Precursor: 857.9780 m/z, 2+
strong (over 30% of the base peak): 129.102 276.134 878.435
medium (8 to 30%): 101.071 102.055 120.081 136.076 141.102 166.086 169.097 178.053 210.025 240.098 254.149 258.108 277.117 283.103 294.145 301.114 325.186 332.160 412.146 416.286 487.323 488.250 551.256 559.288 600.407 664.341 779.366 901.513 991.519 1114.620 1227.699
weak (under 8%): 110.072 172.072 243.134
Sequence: (cam)-VPAYLNVWDIAGLVK (confidence 70%); or anything else (confidence 30%)
Neutral mass: 1713.941 Da
Identified fragments: 129.102 is a1+, 332.160 is int. PAY, 254.149 is b2+, 901.513 is y8+, 325.186 is b3+, 1114.620 is y10+, 1227.699 is y11+, 416.286 is y4+, 600.407 is y6+, 488.250 is b4+, 487.323 is y5+, 136.076 is immonium Y, 559.288 is int. PAYLN

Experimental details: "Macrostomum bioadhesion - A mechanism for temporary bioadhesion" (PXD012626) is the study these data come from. Organism(s): Macrostomum lignano. Experimental condition: strain: DV1; material: adhesive footprints. The digestion used trypsin. Acquisition: HCD on Q Exactive.